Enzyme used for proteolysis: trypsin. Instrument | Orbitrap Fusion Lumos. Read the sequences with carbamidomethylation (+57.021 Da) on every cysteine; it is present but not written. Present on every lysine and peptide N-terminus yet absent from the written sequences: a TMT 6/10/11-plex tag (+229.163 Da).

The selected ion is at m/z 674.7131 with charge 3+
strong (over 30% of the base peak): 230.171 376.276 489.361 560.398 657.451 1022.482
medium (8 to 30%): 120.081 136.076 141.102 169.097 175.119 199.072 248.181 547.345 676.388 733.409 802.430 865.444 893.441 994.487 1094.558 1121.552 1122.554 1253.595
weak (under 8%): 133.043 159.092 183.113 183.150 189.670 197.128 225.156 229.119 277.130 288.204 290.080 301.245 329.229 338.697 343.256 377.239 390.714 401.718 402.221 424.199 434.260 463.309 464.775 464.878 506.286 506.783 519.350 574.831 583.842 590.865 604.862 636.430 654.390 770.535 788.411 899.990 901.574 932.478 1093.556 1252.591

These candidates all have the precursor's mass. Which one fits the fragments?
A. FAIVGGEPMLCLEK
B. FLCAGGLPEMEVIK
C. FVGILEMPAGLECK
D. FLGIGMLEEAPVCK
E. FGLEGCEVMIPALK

E, FGLEGCEVMIPALK. Count of matched b and y ions: 2 for A, 3 for B, 2 for C, 3 for D and 16 for E.

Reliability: 99%
Ion assignments:
| m/z | ion |
|---|---|
| 376.276 | y1 +K |
| 489.361 | y2 +L |
| 560.398 | y3 +A |
| 657.451 | y4 +P |
| 329.229 | y4++ |
| 770.535 | y5 +I |
| 901.574 | y6 +M |
| 377.239 | b1 +F |
| 434.260 | b2 +G |
| 547.345 | b3 +L |
| 676.388 | b4 +E |
| 733.409 | b5 +G |
| 893.441 | b6 +C |
| 1022.482 | b7 +E |
| 1121.552 | b8 +V |
| 1252.591 | b9 +M |
| 519.350 | a3 |
| 865.444 | a6 |
| 994.487 | a7 |
| 1093.556 | a8 |
| 141.102 | int(PA-CO) |
| 169.097 | int(PA) |
| 229.119 | int(EV) |
| 290.080 | int(CE) |
| 120.081 | imm. F |
| 133.043 | imm. C(cam) |
| 230.171 | whole tag |
| 1094.558 | a8 M+1 |
| 1122.554 | b8 M+1 |